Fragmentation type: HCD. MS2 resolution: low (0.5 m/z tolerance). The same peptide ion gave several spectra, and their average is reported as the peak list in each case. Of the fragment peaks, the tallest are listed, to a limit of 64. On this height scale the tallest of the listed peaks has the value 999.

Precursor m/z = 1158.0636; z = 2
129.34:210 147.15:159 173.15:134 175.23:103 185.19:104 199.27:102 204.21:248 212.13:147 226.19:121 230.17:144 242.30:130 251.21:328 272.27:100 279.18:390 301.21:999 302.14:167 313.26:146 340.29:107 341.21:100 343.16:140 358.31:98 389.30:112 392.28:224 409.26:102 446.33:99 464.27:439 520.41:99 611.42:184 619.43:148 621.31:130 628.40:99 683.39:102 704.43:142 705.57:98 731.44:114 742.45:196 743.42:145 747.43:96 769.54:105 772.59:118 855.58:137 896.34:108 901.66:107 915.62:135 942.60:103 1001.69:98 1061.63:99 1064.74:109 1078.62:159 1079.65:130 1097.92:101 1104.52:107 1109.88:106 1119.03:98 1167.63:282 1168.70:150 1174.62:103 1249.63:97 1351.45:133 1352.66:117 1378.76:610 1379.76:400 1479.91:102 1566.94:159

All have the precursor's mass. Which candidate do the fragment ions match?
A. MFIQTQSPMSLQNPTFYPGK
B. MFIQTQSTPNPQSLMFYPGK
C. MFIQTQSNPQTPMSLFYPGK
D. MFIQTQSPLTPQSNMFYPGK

B, that is, MFIQTQSTPNPQSLMFYPGK.

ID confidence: confident, 99%
Fragment matches: [(147.15, "y1"), (204.21, "y2"), (301.21, "y3"), (464.27, "y4"), (611.42, "y5"), (742.45, "y6"), (855.58, "y7"), (942.60, "y8"), (1167.63, "y10"), (1378.76, "y12"), (1479.91, "y13"), (1566.94, "y14"), (279.18, "b2"), (392.28, "b3"), (520.41, "b4"), (621.31, "b5"), (446.33, "y4-18"), (731.44, "b6-18"), (251.21, "a2"), (1168.70, "y10 isotope"), (1379.76, "y12 isotope")]